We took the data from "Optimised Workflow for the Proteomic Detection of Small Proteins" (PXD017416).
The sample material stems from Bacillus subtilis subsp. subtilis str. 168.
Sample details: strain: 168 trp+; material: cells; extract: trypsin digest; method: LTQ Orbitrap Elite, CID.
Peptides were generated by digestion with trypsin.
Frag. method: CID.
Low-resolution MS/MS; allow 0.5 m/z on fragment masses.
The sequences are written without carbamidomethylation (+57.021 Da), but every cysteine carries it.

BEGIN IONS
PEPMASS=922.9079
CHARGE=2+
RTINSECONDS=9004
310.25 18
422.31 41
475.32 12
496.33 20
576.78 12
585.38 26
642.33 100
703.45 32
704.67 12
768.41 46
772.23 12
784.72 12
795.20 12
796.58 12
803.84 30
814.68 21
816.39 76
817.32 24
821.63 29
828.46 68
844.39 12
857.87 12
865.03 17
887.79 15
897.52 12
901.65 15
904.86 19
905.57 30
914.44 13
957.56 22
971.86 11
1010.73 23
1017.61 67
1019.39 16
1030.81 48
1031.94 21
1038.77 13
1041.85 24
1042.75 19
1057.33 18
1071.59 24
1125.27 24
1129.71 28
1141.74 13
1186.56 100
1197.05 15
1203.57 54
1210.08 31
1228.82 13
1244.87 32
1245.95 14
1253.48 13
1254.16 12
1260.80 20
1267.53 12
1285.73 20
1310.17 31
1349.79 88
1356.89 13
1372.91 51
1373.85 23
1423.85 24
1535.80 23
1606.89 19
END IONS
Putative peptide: [+26.0157]-VLAWYDNEWGYSCR (prob. 0.85)
Mass error: +1.3 ppm | Intensity explained: 45% | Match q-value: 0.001 | Source protein: Glyceraldehyde-3-phosphate dehydrogenase 2 (gapB, O34425) | Neutral mass: 1843.801 Da | Stretches of unproven order: V1-L2, S12-R14
Labelled peaks:
y9: 1186.56
y5: 642.33
y10: 1349.79
y6: 828.46
b8: 1017.61
b9: 1203.57
y11^2: 768.41
y3: 422.31
y12^2: 803.84
y4: 585.38
y8: 1071.59
b11: 1423.85
y11: 1535.80
y7: 957.56
b4: 496.33
b10: 1260.80
y12: 1606.89
b3: 310.25